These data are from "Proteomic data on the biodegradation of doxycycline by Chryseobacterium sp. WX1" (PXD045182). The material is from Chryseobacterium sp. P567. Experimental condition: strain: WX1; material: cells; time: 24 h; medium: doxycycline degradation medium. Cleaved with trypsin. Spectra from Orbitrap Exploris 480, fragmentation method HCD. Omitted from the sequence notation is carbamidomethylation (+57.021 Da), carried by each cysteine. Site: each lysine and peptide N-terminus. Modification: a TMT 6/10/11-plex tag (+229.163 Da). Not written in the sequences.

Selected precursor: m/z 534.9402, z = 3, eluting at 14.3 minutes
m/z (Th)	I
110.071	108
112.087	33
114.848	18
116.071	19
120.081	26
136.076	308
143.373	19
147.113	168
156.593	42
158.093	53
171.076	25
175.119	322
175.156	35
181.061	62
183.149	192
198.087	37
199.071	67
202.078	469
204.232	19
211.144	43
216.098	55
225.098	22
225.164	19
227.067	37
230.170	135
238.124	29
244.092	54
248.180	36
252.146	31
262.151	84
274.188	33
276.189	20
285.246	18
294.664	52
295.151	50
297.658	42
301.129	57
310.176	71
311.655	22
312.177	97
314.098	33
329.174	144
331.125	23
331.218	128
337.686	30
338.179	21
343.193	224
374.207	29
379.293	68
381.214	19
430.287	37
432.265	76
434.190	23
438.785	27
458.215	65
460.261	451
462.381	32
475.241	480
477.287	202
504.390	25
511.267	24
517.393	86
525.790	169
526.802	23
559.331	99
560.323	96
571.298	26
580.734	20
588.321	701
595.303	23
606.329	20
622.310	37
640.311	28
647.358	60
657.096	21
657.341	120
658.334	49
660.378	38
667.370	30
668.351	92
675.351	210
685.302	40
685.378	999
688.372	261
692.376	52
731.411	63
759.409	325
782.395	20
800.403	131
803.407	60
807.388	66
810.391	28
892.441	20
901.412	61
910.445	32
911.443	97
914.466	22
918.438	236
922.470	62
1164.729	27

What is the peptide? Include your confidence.
  TEQSQDPIYHR (firm, 99%)

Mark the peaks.
110.071 imm(H), 112.087 imm(R-NH3), 136.076 imm(Y), 156.593 y2++, 158.093 y1-NH3+, 175.119 y1+, 183.149 internal PI-CO, 198.087 internal QS-H2O, 211.144 internal PI, 216.098 internal QS, 230.170 intact tag, 238.124 y3++, 244.092 internal QD, 294.664 y4++, 295.151 y2-NH3+, 301.129 internal YH, 312.177 y2+, 331.125 internal SQD, 331.218 b1+, 343.193 y5++, 374.207 internal PIY, 432.265 a2+, 458.215 y3-NH3+, 460.261 b2+, 475.241 y3+, 511.267 internal PIYH, 560.323 a3+, 571.298 b3-NH3+, 588.321 b3+, 647.358 a4+, 657.341 b4-H2O+, 668.351 y5-NH3+, 675.351 b4+, 685.378 y5+, 782.395 y6-H2O+, 800.403 y6+, 803.407 b5+, 901.412 b6-NH3+, 910.445 y7-H2O+, 911.443 y7-NH3+, 918.438 b6+